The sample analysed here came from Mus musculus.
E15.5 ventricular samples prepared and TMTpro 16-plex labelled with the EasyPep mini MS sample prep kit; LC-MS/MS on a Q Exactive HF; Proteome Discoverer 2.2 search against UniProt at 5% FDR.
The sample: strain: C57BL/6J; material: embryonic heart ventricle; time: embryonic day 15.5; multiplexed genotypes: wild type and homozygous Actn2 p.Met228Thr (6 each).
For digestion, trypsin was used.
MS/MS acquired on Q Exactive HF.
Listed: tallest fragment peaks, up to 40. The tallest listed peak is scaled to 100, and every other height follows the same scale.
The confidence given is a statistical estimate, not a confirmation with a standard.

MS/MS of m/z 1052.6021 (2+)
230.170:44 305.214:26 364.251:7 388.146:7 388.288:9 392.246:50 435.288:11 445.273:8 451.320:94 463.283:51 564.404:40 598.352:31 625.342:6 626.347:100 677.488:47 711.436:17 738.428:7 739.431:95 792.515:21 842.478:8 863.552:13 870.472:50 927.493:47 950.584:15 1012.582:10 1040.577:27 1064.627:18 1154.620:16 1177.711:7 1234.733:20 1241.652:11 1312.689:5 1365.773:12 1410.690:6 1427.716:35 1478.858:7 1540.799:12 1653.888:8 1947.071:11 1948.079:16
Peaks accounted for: cleaved tag at 305.21, a1 at 364.25, int NSAD at 388.15, b1 at 392.25, a2 at 435.29, b2-H2O at 445.27, y1 at 451.32, b2 at 463.28, y2 at 564.40, a3 at 598.35, b3 at 626.35, y3 at 677.49, a4 at 711.44, b4 at 739.43, y4 at 792.52, a5 at 842.48, y5 at 863.55, b5 at 870.47, b6 at 927.49, y6 at 950.58, a7 at 1012.58, b7 at 1040.58, y7 at 1064.63, b8 at 1154.62, y8 at 1177.71, y9 at 1234.73, b9 at 1241.65, b10 at 1312.69, y10 at 1365.77, b11-NH3 at 1410.69, b11 at 1427.72, y11 at 1478.86, b12 at 1540.80, b13 at 1653.89
Proposed peptide: (tmtpro)-SAYLMGLNSADLLK(tmtpro)
How sure: 99%
Chemical formula: C82[13C]14H160N18[15N]4O27S
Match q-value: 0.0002
Neutral mass: 2103.190 Da
Stretches of unproven order: none